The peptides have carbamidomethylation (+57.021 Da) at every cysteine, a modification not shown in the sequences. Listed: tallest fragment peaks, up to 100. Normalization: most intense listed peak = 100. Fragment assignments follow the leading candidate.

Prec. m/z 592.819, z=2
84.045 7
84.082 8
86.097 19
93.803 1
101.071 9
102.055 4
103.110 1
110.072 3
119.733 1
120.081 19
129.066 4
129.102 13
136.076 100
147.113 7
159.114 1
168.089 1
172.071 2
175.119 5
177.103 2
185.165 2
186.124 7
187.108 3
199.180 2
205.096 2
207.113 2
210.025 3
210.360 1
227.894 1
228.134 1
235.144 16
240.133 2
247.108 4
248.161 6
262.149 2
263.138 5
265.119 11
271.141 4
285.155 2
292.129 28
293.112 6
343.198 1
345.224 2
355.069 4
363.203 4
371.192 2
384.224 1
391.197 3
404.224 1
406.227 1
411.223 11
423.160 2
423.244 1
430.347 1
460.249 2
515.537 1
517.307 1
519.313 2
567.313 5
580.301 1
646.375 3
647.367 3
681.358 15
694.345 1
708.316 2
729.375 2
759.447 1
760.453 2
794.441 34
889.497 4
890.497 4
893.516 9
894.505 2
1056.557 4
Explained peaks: 147.113 y(1) +K, 248.161 y(2) +T, 411.223 y(3) +Y, 567.313 y(5) +GV, 681.358 y(6) +N, 794.441 y(7) +I, 893.516 y(8) +V, 129.066 b(2) +GA, 292.129 b(3) +Y, 391.197 b(4) +V, 129.102 y(1)-H2O, 101.071 a(2), 363.203 a(4), 172.071 int(NG), 228.134 int(IN), 235.144 int(YV-CO), 247.108 int(YT-H2O), 263.138 int(YV), 265.119 int(YT), 271.141 int(NGV), 285.155 int(ING), 384.224 int(VING), 84.082 imm K-NH3, 86.097 imm L/I, 136.076 imm Y
Suggested sequence: GAYVINGVYTK, 0.99
Modified residues: none
Formula: C55H85N13O16
Calculated monoisotopic mass: 1183.6237 Da
Explained intensity: 71%
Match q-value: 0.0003
Precursor neutral mass: 1183.623 Da

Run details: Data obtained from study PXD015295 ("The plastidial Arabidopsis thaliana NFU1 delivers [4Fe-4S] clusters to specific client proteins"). The sample was obtained from Arabidopsis thaliana. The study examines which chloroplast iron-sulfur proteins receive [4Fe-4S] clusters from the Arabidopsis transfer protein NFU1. Protein digestion was performed with trypsin. Spectra were acquired on Q Exactive. Charge deconvolution was applied to those fragments whose charge was readable.